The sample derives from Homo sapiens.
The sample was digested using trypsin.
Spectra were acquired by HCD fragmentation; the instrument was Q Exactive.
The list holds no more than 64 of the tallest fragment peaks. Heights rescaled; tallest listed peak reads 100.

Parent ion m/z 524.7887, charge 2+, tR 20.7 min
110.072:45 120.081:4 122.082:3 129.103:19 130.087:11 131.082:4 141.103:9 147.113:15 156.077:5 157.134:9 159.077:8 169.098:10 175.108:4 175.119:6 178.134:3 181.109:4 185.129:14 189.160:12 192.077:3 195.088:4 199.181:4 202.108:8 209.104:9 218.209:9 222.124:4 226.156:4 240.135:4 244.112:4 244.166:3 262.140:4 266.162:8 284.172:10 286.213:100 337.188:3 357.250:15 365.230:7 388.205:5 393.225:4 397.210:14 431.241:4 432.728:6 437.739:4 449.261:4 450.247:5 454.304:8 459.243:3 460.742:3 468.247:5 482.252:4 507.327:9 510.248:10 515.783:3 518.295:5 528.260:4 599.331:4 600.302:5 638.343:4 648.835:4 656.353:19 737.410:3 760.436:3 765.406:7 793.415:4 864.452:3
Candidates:
#1 LAAHGPAFHK, probability 99%
PTMs: none | Elemental formula: C49H73N15O11 | Error: +1.4 ppm | Protein match: Bis(5'-adenosyl)-triphosphatase ENPP4 (ENPP4, Q9Y6X5) | Peptide ends: one end was not made by the enzyme | Residues whose order the peaks leave open: P6-A7
Matched peaks: 110.07 immonium H, 129.10 y1-H2O, 656.35 y6, 147.11 y1, 397.21 y7²⁺, 185.13 b2, 130.09 y1-NH3, 284.17 y2, 157.13 a2, 266.16 y2-H2O, 365.23 a4, 765.41 b8, 432.73 y8²⁺, 468.25 y9²⁺, 450.25 b5, 393.23 b4, 793.42 y7, 599.33 y5, 431.24 y3, 120.08 immonium F, 515.78 precursor-H2O²⁺, 737.41 a8, 864.45 y8